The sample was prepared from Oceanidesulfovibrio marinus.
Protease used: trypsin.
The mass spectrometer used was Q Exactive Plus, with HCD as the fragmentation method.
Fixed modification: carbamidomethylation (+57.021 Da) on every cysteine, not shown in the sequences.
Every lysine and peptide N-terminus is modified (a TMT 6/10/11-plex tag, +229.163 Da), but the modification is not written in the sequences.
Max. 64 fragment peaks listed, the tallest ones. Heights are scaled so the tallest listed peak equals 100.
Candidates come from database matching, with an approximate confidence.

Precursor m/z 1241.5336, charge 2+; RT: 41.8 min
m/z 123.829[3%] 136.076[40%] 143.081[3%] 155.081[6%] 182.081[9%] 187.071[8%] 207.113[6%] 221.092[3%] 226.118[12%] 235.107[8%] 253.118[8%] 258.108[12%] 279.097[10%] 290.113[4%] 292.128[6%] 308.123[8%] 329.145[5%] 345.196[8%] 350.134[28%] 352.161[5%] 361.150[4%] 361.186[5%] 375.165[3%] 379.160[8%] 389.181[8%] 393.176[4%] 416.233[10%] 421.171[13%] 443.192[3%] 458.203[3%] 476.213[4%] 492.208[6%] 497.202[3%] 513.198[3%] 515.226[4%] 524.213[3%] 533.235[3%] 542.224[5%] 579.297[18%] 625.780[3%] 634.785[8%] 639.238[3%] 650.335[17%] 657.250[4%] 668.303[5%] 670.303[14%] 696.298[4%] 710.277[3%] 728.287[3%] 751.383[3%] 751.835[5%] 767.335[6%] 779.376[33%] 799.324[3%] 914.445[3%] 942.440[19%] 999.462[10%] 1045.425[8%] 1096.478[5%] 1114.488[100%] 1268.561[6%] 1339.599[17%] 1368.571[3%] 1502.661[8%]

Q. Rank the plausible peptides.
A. DAYAEYGDPGAYSGYAYDAAY
Chance of being right: 0.99

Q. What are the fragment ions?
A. 136.076: imm Y; 143.081: int(AA); 155.081: int(PG); 182.081: y1; 187.071: int(DA); 221.092: int(YG); 226.118: int(PGA); 235.107: y2-H2O; 253.118: y2; 258.108: int(DAA); 279.097: int(YD); 290.113: int(YSG-H2O); 292.128: int(GAY); 308.123: int(YSG); 345.196: b1; 350.134: int(EYG); 379.160: int(GAYS); 389.181: int(PGAY); 416.233: b2; 421.171: y4-H2O; 476.213: int(PGAYS); 513.198: int(YAYD); 533.235: int(PGAYSG); 579.297: b3; 650.335: b4; 751.383: a5; 779.376: b5; 914.445: a6; 942.440: b6; 999.462: b7; 1096.478: b8-H2O; 1114.488: b8; 1268.561: b10; 1339.599: b11; 1368.571: y13; 1502.661: b12

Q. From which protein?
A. Branched-chain amino acid ABC transporter substrate-binding protein (DQK91_04950, A0A6P1ZNW6), residues 290 to 310.

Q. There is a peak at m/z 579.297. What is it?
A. That peak, m/z 579.297, is b3: the first 3 residues (DAY), charge 1+.

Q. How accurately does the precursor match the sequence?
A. The m/z should be 1241.5317 in theory, so the error is +1.6 ppm.